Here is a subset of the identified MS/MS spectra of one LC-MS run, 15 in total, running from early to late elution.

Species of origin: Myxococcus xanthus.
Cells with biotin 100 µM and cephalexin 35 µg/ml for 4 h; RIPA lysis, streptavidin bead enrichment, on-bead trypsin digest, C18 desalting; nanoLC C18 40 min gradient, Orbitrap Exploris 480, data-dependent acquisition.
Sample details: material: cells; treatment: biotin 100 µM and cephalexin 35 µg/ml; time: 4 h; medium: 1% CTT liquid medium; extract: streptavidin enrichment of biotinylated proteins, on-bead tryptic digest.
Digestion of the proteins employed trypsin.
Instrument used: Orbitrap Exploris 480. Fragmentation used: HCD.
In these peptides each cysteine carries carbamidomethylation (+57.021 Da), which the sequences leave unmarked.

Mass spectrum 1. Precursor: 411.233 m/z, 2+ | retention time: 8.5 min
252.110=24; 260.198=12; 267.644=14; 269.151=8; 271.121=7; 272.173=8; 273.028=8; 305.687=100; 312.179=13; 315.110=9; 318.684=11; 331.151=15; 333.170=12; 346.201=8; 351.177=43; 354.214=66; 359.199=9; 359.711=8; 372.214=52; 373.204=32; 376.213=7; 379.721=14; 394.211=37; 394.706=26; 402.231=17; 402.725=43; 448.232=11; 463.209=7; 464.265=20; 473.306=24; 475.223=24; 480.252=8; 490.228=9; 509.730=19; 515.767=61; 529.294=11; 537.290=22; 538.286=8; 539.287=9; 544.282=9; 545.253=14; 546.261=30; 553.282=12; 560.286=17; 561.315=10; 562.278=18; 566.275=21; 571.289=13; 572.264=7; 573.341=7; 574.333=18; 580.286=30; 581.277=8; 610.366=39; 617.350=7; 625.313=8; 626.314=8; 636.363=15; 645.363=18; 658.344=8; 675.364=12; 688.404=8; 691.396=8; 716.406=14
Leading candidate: NPHNVLK (0.99)
Chemical formula: C36H60N12O10
Calculated monoisotopic mass: 820.4555 Da
Matched intensity: 38%
Organism: Myxococcus xanthus
Residues the ladder does not order: none
Assignments: y2 (260.20); y5++ (305.69); b3-H2O (331.15); int. HNV (351.18); y6++ (354.21); precursor-H2O++ (402.23); precursor-NH3++ (402.73); int. PHNV (448.23); b4 (463.21); int. HNVL (464.27); y4 (473.31); b5-NH3 (545.25); int. PHNVL (561.32); b5 (562.28); y5 (610.37); b6 (675.36)

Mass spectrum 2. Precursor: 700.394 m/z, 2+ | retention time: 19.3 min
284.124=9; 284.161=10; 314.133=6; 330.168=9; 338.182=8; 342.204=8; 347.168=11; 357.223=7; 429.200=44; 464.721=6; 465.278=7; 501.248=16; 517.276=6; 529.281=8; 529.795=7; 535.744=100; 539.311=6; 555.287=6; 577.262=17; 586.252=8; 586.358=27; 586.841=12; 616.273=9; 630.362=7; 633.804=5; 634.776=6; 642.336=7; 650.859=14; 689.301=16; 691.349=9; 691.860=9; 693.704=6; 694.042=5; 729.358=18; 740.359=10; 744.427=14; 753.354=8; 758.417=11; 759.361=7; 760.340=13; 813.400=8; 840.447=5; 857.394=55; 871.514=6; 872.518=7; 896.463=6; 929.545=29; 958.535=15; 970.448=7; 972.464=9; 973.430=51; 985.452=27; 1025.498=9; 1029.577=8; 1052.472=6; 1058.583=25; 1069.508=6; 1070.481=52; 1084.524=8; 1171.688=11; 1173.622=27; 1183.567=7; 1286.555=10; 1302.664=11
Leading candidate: VEIEGKDEIVLR (0.90)
Chemical formula: C61H106N16O21
Calculated monoisotopic mass: 1398.7718 Da
Matched intensity: 14%
Organism: Myxococcus xanthus
Residues the ladder does not order: D7-R12
Assignments: b3 (342.20); y8++ (465.28); y9++ (529.80); y11-NH3++ (642.34); y11++ (650.86); y6 (744.43); y7 (872.52); y8 (929.55); y9 (1058.58); y10 (1171.69)
Looks chimeric with: PEGSASLQLAVGDR [z=2] - b3 (284.12); y3 (347.17); y5 (517.28); y6 (630.36); y7 (758.42); y9 (958.54); y10 (1029.58); y12 (1173.62); y13 (1302.66)

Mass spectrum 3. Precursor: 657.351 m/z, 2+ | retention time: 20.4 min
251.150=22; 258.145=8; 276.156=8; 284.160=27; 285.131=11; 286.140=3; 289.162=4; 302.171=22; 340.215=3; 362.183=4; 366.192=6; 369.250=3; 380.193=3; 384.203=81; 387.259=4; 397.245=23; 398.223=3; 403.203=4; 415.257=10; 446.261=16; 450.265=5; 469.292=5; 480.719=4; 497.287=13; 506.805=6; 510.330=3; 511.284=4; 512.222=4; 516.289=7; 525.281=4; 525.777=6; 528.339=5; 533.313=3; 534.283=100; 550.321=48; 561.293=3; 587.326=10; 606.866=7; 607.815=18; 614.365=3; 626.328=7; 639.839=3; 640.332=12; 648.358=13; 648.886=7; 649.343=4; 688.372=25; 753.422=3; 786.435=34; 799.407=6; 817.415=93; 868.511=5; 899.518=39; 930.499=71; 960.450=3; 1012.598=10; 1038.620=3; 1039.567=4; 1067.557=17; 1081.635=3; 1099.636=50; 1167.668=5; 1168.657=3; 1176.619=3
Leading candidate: VFHIETALNNR (0.99)
Chemical formula: C58H92N18O17
Calculated monoisotopic mass: 1312.6888 Da
Matched intensity: 53%
Residues the ladder does not order: N10-R11
Assignments: int. HI (251.15); y2 (289.16); int. HIE-H2O (362.18); b3-H2O (366.19); int. HIE (380.19); b3 (384.20); y3 (403.20); a4 (469.29); b4 (497.29); y4 (516.29); y9-H2O++ (525.28); y9++ (534.28); b10-H2O++ (561.29); y5 (587.33); y10++ (607.82); b5 (626.33); y6 (688.37); y7-H2O (799.41); y7 (817.42); y8 (930.50); y9 (1067.56)
Looks chimeric with: TLSIIKPDGLEK [z=2] - y2 (276.16); b3 (302.17); b4 (415.26); y4 (446.26); b5 (528.34); y7 (786.44); b8 (868.51); y8 (899.52); y9 (1012.60); b10 (1038.62); y10 (1099.64); b11 (1167.67)

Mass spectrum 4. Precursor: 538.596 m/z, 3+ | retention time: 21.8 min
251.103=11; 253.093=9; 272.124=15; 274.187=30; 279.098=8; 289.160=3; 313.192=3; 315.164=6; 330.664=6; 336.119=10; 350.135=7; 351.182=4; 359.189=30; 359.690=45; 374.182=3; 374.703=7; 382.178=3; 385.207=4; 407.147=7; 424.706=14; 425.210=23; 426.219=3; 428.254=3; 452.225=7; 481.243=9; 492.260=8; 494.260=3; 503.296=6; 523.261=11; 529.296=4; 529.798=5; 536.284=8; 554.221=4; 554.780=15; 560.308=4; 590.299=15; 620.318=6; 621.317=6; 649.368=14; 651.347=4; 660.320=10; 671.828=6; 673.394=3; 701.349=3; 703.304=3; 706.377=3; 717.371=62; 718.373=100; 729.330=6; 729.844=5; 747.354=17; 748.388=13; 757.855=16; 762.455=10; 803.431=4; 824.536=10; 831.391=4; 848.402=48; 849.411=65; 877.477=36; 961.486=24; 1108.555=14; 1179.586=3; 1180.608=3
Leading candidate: VGDYAFLTSHAYNR (0.99)
Chemical formula: C73H104N20O22
Calculated monoisotopic mass: 1612.7634 Da
Matched intensity: 38%
Residues the ladder does not order: G2-D3, N13-R14
Assignments: b3 (272.12); y2 (289.16); y5++ (330.66); int. GDY (336.12); int. DYA (350.14); y6++ (374.18); int. YAF (382.18); y7++ (424.71); y3 (452.23); y8++ (481.24); y4 (523.26); y9++ (554.78); y10++ (590.30); y5 (660.32); y11++ (671.83); y6 (747.35); y13++ (757.86); y7 (848.40); b8-H2O (849.41); y8 (961.49); y9 (1108.56); y10 (1179.59)
Looks chimeric with: AKDILFDVR [z=2] - y2 (274.19); b3 (315.16); y4 (536.28); y5 (649.37); y6 (762.46); b7 (803.43); y7 (877.48)

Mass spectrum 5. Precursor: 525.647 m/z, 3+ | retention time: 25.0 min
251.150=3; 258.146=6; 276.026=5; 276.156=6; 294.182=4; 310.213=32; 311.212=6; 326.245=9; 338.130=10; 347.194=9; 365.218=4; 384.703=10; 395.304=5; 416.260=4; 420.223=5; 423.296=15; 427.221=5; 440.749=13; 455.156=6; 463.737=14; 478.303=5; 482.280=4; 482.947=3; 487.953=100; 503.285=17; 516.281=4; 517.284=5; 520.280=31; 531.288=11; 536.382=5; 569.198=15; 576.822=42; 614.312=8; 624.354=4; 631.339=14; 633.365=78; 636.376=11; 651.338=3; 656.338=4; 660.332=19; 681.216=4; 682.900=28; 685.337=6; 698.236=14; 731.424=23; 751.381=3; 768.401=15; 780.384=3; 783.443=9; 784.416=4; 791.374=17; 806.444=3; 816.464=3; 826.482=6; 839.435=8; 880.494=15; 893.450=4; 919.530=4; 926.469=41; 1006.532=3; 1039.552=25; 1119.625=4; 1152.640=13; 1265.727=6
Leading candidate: IPVILLSAHQGVAEK (0.99)
Chemical formula: C72H123N19O20
Calculated monoisotopic mass: 1573.9192 Da
Matched intensity: 70%
Residues the ladder does not order: G11-V12, E14-K15
Assignments: y2-H2O (258.15); y2 (276.16); b3 (310.21); int. VIL (326.25); y3 (347.19); y7++ (384.70); a4 (395.30); y8++ (420.22); b4 (423.30); y9++ (463.74); y14+++ (487.95); y5 (503.29); y10++ (520.28); b5 (536.38); y11++ (576.82); y6-NH3 (614.31); y12-H2O++ (624.35); y6 (631.34); y12++ (633.37); y13++ (682.90); y14++ (731.42); y7-NH3 (751.38); y7 (768.40); y8 (839.44); y9 (926.47); y10 (1039.55); y11 (1152.64); y12 (1265.73)
Looks chimeric with: HSDDNEPFSALAFK [z=3] - y2 (294.18); y3 (365.22); b4 (455.16); y4 (478.30); b5 (569.20); y6 (636.38); b6 (698.24); y7 (783.44); y8 (880.49)

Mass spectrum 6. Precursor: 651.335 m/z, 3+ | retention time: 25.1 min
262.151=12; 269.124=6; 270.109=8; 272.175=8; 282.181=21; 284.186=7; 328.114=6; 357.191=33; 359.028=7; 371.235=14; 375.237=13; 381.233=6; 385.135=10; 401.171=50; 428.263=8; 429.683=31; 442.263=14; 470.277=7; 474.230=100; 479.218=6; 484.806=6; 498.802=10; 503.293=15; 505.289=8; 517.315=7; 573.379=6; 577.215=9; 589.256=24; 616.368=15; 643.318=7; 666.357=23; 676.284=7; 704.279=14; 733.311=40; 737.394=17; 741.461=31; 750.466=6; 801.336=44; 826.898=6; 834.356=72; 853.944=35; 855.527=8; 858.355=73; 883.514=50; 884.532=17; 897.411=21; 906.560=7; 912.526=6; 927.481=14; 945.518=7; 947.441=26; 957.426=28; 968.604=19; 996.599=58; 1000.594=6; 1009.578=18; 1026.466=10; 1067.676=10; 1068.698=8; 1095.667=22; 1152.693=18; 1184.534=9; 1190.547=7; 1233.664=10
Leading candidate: VTVIGGGLAGTECAYQLSR (0.90)
Chemical formula: C83H138N24O28S
Calculated monoisotopic mass: 1950.9833 Da
Matched intensity: 10%
Organism: Myxococcus xanthus
Residues the ladder does not order: V1-V3, I4-A9, G10-T11, E12-C13, S18-R19
Assignments: y2 (262.15); b3-H2O (282.18); y3 (375.24); y4 (503.29); y5 (666.36); y6 (737.39); y16++ (826.90); y8 (1026.47); y10 (1184.53)
Looks chimeric with: VFNVRPGLIVGPDDPSDR [z=3] - y4 (474.23); y5 (589.26); y6 (704.28); y7 (801.34); y8 (858.36); b8 (883.51); y9 (957.43); b9 (996.60); b10 (1095.67); b11 (1152.69)

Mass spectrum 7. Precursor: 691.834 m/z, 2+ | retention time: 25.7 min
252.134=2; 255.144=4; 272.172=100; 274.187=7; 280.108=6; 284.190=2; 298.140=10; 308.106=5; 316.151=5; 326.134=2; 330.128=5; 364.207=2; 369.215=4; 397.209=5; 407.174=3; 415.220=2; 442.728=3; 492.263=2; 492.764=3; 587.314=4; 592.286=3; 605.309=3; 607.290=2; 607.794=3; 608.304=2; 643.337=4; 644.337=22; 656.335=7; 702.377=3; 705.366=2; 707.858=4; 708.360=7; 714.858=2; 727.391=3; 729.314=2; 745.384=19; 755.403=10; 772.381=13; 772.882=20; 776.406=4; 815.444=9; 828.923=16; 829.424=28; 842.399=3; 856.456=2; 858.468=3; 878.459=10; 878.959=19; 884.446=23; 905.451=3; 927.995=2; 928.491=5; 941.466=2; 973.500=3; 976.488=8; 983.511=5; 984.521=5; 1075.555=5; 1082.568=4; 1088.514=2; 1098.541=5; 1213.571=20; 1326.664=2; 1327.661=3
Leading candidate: CFVAEALGCSIR (0.90)
Chemical formula: C58H95N17O18S2
Calculated monoisotopic mass: 1381.6482 Da
Matched intensity: 8%
Organism: Myxococcus xanthus
Residues the ladder does not order: C1-F2, G8-R12
Assignments: a2 (280.11); b2 (308.11); b3 (407.17); y5 (592.29); y6 (705.37); y7 (776.41); y8 (905.45); y9 (976.49); y10 (1075.56)
Looks chimeric with: GALREEVEVDDLTGSIDPR [z=3] - y2 (272.17); y5 (587.31); y6 (644.34); b6 (656.34); y7 (745.38); b7 (755.40); y8 (858.47); b8 (884.45); y9 (973.50); b9 (983.51); y10 (1088.51); b10 (1098.54); b11 (1213.57)

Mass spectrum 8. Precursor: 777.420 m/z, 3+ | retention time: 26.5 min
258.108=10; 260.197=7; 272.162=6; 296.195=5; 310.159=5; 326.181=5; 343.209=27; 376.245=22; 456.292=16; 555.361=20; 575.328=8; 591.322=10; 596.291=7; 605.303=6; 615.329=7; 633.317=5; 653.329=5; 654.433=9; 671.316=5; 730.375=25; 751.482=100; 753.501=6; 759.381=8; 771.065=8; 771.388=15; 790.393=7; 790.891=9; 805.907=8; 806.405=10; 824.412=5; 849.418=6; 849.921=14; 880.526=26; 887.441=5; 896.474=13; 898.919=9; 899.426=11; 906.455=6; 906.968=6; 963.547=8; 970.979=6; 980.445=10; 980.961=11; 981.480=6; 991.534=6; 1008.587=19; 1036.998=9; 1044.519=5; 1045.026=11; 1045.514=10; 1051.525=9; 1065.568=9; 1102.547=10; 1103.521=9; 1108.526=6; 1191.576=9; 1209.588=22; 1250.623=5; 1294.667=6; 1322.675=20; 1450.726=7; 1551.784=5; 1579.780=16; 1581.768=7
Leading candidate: TVAFRPTYDGTLQEPVVIPAR (0.99)
Chemical formula: C106H168N28O31
Calculated monoisotopic mass: 2329.2430 Da
Matched intensity: 57%
Residues the ladder does not order: T1-V2, F4-R5, P6-D9, P19-R21
Assignments: int. QE (258.11); b3 (272.16); int. PVV (296.20); y3-NH3 (326.18); y3 (343.21); y7++ (376.25); y4 (456.29); y5 (555.36); b5 (575.33); b11-H2O++ (596.29); b11++ (605.30); b12-NH3++ (653.33); y6 (654.43); y7 (751.48); b14++ (790.39); b14++ 13C (790.89); y8 (880.53); y9 (1008.59); b9 (1051.53); y19++ (1065.57); b10 (1108.53); b11-H2O (1191.58); b11 (1209.59); b12 (1322.68); b13 (1450.73); a14 (1551.78); b14 (1579.78)

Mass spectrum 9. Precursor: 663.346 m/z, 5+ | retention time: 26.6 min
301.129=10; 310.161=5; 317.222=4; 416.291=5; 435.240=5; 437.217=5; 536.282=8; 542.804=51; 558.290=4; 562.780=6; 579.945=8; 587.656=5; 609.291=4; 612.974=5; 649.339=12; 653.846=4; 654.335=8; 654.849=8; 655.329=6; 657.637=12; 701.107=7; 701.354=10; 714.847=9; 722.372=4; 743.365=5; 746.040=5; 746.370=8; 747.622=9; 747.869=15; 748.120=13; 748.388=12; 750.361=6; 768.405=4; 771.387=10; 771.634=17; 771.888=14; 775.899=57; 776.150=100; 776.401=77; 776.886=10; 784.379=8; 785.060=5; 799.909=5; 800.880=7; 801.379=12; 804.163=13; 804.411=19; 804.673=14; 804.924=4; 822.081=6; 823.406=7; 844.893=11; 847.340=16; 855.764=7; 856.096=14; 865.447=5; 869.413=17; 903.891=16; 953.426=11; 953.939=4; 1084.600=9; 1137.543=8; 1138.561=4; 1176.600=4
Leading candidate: VILGEHVTLDAGTGLVHTAPGHGQEDYEVGLK (0.90)
Chemical formula: C146H230N40O48
Calculated monoisotopic mass: 3311.6786 Da
Matched intensity: 18%
Organism: Myxococcus xanthus
Residues the ladder does not order: V1-V7, G12-T13, G14-L15, P20-H22, G23-E25, D26-E28, G30-K32
Assignments: y3 (317.22); y4 (416.29); y16+++ (579.95); y17+++ (612.97); b13++ (653.85); y13++ (714.85); y21+++ (722.37); y22+++ (746.04); y22+++ 13C (746.37); y14++ (750.36); y23+++ (784.38); y15++ (800.88); y15++ 13C (801.38); y24+++ (822.08); y7 (823.41); y25+++ (855.76); y25+++ 13C (856.10); y16++ (869.41); y10 (1137.54)

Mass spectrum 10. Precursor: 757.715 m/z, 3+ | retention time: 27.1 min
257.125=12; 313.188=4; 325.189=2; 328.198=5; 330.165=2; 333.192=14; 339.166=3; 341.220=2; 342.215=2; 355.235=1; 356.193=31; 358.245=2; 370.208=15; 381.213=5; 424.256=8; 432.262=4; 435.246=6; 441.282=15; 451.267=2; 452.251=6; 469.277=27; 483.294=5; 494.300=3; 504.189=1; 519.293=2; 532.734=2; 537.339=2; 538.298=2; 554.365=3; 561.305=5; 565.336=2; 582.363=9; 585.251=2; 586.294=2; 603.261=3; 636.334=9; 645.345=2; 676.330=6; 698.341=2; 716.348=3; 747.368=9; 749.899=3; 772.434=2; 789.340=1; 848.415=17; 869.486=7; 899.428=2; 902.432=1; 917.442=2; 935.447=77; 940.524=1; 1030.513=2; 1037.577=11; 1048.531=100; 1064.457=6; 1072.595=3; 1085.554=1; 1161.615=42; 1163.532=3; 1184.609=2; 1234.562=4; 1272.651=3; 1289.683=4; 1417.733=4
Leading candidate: ERYWWDGAVAPAPSSVQPVR (0.90)
Chemical formula: C104H151N29O29
Calculated monoisotopic mass: 2270.1232 Da
Matched intensity: 8%
Organism: Myxococcus xanthus
Residues the ladder does not order: E1-A8, S14-R20
Assignments: y8++ (435.25); y10++ (519.29); b8++ (532.73); y7 (772.43); y8 (869.49); y9 (940.52); y10 (1037.58); b8 (1064.46); b9 (1163.53); b10 (1234.56)

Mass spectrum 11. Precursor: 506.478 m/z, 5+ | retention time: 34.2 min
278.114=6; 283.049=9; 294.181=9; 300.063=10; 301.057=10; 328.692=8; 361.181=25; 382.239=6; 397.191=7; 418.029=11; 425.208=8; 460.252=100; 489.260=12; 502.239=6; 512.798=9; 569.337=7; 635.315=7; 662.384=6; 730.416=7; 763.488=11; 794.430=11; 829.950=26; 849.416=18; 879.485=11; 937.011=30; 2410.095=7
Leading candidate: KLHLSLAFNPSHLEAVDPVVEGR (0.90)
Chemical formula: C114H182N32O33
Calculated monoisotopic mass: 2527.3547 Da
Matched intensity: 65%
Residues the ladder does not order: K1-A7, F8-N9, P10-E14, P18-V19, E21-R23
Assignments: y6++ (328.69); y3 (361.18); b7++ (382.24); y4 (460.25); b9++ (512.80); int. PSHLEA (635.32); b7 (763.49); b14++ (794.43); b15++ (829.95); b16++ (879.49); b17++ (937.01)

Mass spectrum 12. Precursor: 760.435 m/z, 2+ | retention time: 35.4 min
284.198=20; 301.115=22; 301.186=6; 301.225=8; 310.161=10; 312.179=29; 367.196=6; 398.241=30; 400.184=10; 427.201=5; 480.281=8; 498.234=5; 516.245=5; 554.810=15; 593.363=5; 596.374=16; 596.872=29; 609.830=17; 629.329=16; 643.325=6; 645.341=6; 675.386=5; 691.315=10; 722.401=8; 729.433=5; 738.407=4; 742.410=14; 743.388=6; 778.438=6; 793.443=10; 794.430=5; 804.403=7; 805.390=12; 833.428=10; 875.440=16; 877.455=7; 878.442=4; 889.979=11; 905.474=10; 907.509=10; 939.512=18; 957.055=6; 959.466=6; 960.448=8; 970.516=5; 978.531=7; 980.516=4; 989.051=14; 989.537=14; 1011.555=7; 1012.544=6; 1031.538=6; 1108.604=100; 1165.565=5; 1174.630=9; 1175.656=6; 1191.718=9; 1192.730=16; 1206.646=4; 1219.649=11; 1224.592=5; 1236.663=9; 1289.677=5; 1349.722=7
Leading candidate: AVIQPAFAELLYGK (0.90)
Chemical formula: C73H114N16O19
Calculated monoisotopic mass: 1518.8446 Da
Matched intensity: 35%
Organism: Myxococcus xanthus
Residues the ladder does not order: A1-V2, A6-F7, Y12-K14
Assignments: b3 (284.20); y3 (367.20); y4 (480.28); int. PAFAE (516.25); y10++ (554.81); y5 (593.36); y11-H2O++ (609.83); int. PAFAEL (629.33); y12++ (675.39); y6 (722.40); y7 (793.44); y9 (1011.56); y10 (1108.60); y11-NH3 (1219.65); y11 (1236.66); y12 (1349.72)
Looks chimeric with: DGQVVIRPIM[Oxidation]YIALTYDHR [z=3] - b3 (301.12); y2 (312.18); b4 (400.18); y5 (691.32); y6 (804.40); y7 (875.44)

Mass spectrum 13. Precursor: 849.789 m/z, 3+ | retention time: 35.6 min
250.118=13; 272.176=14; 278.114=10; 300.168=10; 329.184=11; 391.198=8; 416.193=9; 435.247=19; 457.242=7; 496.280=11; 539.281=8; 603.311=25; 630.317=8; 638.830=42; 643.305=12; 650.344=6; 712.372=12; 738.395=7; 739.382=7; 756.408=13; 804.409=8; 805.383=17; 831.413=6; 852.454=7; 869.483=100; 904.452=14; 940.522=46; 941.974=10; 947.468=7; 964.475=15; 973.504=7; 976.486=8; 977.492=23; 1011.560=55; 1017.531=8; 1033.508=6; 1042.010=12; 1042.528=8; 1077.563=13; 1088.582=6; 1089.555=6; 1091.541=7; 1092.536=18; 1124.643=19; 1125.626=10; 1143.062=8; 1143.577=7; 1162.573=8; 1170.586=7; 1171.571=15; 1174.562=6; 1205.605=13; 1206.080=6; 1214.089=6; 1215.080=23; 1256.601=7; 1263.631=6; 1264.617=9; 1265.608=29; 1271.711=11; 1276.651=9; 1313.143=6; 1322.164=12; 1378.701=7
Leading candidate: NYLKDTTQIQAFLAAPENLQLR (0.90)
Chemical formula: C114H183N31O35
Calculated monoisotopic mass: 2546.3493 Da
Matched intensity: 49%
Organism: Myxococcus xanthus
Residues the ladder does not order: N1-Y2, K4-Q8, P16-R22
Assignments: a2 (250.12); b2 (278.11); b3 (391.20); y7++ (435.25); b9++ (539.28); b10++ (603.31); b11-NH3++ (630.32); b11++ (638.83); b12++ (712.37); y7-NH3 (852.45); y7 (869.48); y8 (940.52); b8 (964.48); y9 (1011.56); b9 (1077.56); y10 (1124.64); b10 (1205.61); y11 (1271.71); b11 (1276.65)

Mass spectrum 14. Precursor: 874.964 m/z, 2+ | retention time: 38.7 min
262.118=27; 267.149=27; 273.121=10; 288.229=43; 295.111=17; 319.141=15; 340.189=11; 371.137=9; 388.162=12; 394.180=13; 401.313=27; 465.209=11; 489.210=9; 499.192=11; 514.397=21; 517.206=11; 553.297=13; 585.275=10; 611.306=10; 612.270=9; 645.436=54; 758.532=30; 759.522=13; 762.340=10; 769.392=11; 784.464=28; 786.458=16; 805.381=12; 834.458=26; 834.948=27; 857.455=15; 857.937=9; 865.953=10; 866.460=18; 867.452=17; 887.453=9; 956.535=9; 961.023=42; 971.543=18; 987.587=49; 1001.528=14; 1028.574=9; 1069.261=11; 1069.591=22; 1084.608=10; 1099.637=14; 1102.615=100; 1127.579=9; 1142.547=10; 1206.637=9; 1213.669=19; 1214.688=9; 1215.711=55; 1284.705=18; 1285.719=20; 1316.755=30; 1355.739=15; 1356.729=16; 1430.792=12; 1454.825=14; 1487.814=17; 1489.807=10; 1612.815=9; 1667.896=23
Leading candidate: FM[Oxidation]VAANEAIAGWLLAR (0.90)
Chemical formula: C80H125N21O21S
Calculated monoisotopic mass: 1747.9080 Da
Matched intensity: 15%
Residues the ladder does not order: F1-M2, E7-I9, A10-R16
Assignments: b2 (295.11); b3 (394.18); b4 (465.21); y7 (786.46); precursor-H2O++ (865.95); precursor-NH3++ (866.46); y10 (1099.64); y11 (1213.67); y12 (1284.71); y12 13C (1285.72); y13 (1355.74); y14 (1454.83)

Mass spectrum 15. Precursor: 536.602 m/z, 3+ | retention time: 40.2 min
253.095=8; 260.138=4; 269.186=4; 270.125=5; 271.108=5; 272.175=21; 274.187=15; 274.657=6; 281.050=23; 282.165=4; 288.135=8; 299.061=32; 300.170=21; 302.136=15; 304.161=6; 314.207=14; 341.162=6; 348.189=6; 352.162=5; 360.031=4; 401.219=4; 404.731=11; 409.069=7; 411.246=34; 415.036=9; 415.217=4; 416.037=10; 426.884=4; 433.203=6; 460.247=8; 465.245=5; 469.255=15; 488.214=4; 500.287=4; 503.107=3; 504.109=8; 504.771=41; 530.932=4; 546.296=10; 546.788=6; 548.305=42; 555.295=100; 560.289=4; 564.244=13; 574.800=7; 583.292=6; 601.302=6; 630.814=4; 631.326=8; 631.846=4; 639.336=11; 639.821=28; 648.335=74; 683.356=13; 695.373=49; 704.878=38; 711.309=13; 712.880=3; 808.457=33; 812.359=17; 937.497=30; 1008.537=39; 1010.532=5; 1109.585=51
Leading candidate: HDVIAFLTFMEER (0.90)
Chemical formula: C73H110N18O21S
Calculated monoisotopic mass: 1606.7814 Da
Matched intensity: 8%
Residues the ladder does not order: H1-D2, A5-F6, E12-R13
Assignments: b2 (253.10); y2 (304.16); b3 (352.16); y3 (433.20); b4 (465.25); y4 (564.24); b6 (683.36); y5 (711.31); y6 (812.36)
Looks chimeric with: SLLWTAELFHHVR [z=3] - y2 (274.19); b3 (314.21); y3 (411.25); b4 (500.29); y4 (548.31); y5 (695.37); y6 (808.46); y7 (937.50); y8 (1008.54); y9 (1109.59)